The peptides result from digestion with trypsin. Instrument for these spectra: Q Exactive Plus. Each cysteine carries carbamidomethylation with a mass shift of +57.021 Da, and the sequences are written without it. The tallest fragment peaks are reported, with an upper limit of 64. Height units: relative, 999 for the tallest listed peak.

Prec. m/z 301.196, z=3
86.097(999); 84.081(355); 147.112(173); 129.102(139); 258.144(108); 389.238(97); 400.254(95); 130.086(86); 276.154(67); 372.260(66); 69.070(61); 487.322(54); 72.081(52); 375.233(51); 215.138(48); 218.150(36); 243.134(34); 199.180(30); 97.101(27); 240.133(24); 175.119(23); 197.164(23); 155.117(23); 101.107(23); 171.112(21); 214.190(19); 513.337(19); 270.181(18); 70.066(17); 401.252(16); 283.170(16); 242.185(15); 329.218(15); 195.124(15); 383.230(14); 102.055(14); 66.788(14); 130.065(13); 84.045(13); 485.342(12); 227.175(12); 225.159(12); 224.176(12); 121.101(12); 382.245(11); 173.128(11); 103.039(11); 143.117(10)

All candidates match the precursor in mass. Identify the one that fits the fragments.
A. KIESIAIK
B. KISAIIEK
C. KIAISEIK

Option: B; peptide: KISAIIEK. Per candidate, the matched b and y ions number 2 for A, 8 for B and 5 for C.

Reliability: 99%
Ion assignments:
* 147.112 = y1+
* 276.154 = y2+
* 389.238 = y3+
* 195.124 = y3++
* 242.185 = b2+
* 329.218 = b3+
* 400.254 = b4+
* 513.337 = b5+
* 129.102 = y1-H2O+
* 130.086 = y1-NH3+
* 258.144 = y2-H2O+
* 224.176 = b2-H2O+
* 225.159 = b2-NH3+
* 382.245 = b4-H2O+
* 383.230 = b4-NH3+
* 101.107 = a1+
* 214.190 = a2+
* 372.260 = a4+
* 485.342 = a5+
* 199.180 = int(II-CO)
* 215.138 = int(IE-CO)
* 227.175 = int(II)
* 243.134 = int(IE)
* 84.045 = imm E-H2O
* 84.081 = imm K-NH3
* 86.097 = imm L/I
* 102.055 = imm E